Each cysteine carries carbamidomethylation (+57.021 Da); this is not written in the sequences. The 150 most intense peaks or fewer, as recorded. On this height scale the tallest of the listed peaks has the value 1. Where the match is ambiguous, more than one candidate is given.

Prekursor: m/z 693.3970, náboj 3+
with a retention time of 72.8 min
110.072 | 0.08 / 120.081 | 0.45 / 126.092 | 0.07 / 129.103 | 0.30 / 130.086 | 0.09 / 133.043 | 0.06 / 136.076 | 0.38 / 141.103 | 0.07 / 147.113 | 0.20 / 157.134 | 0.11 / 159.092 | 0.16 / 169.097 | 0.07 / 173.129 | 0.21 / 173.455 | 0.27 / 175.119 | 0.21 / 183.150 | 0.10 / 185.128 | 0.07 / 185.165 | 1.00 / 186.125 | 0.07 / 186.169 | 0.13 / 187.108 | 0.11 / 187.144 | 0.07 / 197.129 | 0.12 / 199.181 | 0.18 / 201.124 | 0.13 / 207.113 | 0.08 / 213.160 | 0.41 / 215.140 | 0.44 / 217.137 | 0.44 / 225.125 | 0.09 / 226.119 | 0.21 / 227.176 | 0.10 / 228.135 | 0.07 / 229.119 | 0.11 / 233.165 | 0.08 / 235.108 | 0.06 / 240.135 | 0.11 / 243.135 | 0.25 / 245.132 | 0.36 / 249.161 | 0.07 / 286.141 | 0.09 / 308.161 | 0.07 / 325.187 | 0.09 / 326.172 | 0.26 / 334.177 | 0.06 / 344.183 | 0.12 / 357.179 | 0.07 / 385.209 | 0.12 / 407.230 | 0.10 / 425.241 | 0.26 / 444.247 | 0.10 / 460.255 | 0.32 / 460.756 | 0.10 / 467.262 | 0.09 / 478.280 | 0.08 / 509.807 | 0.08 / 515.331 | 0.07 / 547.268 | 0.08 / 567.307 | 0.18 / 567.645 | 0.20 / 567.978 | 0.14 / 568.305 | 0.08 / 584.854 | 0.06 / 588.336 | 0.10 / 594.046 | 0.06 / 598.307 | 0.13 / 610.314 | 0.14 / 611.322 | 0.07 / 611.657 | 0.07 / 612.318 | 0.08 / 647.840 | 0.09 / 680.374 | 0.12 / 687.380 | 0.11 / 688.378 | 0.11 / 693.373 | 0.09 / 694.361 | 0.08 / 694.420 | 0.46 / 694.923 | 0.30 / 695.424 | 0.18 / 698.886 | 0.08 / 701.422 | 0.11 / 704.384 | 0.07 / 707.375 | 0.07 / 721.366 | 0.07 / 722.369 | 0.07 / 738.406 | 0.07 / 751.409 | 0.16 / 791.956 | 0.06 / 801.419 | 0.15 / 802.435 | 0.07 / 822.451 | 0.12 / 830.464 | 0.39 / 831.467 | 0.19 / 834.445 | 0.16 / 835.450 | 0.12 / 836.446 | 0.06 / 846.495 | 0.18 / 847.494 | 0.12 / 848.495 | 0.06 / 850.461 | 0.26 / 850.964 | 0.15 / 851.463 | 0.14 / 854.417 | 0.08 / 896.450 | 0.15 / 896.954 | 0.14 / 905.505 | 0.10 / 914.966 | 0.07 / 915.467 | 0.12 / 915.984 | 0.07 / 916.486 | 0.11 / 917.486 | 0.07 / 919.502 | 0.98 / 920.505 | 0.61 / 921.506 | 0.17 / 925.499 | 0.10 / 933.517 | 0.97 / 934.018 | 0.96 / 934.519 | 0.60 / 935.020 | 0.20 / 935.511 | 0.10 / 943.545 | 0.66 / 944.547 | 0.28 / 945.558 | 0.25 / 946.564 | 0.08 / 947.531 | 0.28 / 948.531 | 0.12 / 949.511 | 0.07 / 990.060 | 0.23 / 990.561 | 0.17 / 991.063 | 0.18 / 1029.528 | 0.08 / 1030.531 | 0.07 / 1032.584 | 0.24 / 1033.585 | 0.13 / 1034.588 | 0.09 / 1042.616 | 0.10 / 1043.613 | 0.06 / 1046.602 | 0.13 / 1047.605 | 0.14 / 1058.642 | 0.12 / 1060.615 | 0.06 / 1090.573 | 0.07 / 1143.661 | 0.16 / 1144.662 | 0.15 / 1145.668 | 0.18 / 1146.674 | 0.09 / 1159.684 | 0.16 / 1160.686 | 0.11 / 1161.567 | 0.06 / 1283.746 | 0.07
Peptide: VLGDLAINHIIPAAITYQR
Estimated probability: 99%
Elemental formula: C95H156N26O26; Explained intensity: 35%; Bonds covered: 11 of 18; Precursor neutral mass: 2077.169 Da; Stretches of unproven order: G3-D4, L5-I7, N8-H9, I15-Q18
Peak assignments:
110.072  imm H
136.076  imm Y
175.119  y1
185.165  a2
186.169  a2 isotope
213.160  b2
240.135  PAA internal
286.141  LGD internal
357.179  GDLA internal
385.209  b4
460.255  y8++
460.756  y8++ isotope
467.262  b9++
478.280  INHI internal
680.374  y5
698.886  y12++
751.409  y6
822.451  y7
916.486  b9-NH3
917.486  b9-NH3 isotope
919.502  y8
920.505  y8 isotope
921.506  y8 2nd isotope
933.517  b9
934.519  b9 isotope
990.060  y18++
990.561  y18++ isotope
991.063  y18++ 2nd isotope
1032.584  y9
1033.585  y9 isotope
1034.588  y9 2nd isotope
1046.602  b10
1047.605  b10 isotope
1145.668  y10
1146.674  y10 isotope
1159.684  b11
1160.686  b11 isotope

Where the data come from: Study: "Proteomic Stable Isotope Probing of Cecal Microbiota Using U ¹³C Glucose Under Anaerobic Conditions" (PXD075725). Sample details: organism: mouse cecal microbiota; treatment: 100% U-13C glucose labelling; medium: deoxygenated M9 medium with 0.3 g/L sodium thioglycolate; setting: anaerobic incubation. Digestion protease: trypsin. The mass spectrometer used was Orbitrap Fusion Lumos, with HCD as the fragmentation method.